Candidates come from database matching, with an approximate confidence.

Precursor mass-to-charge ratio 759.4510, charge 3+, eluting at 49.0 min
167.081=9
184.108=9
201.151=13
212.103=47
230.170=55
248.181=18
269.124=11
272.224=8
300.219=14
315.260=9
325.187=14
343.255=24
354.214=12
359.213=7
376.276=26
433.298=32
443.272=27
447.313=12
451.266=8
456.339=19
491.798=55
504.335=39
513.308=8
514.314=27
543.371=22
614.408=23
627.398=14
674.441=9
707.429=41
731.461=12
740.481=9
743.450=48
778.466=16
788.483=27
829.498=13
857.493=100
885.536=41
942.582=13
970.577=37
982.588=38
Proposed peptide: (tmt)-ILSAENIPNLPPGGGLAGK(tmt)
ID confidence: 0.99
Formula: C97[13C]8H176N24[15N]2O29; Calculated mass: 2275.3306 Da; Mass error: +0.3 ppm; Explained intensity: 78%; Taxon: Rattus norvegicus
Peak labels:
184.108: int(PN-CO)
212.103: int(PN)
230.170: tag ion
269.124: int(PGGG)
315.260: a1
325.187: int(NIP)
343.255: b1
376.276: y1
433.298: y2
443.272: y8^2
456.339: b2
491.798: y9^2
504.335: y3
543.371: b3
614.408: b4
674.441: y5
731.461: y6
743.450: b5
788.483: y7
829.498: a6
857.493: b6
885.536: y8
942.582: a7
970.577: b7
982.588: y9

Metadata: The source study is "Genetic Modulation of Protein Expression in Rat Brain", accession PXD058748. Sample species: Rattus norvegicus. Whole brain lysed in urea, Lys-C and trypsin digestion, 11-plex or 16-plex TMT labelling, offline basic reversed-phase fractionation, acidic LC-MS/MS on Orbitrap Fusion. Recorded for this sample: material: whole brain. The proteins underwent trypsin digestion. The mass spectrometer used was Orbitrap Fusion, with HCD as the fragmentation method.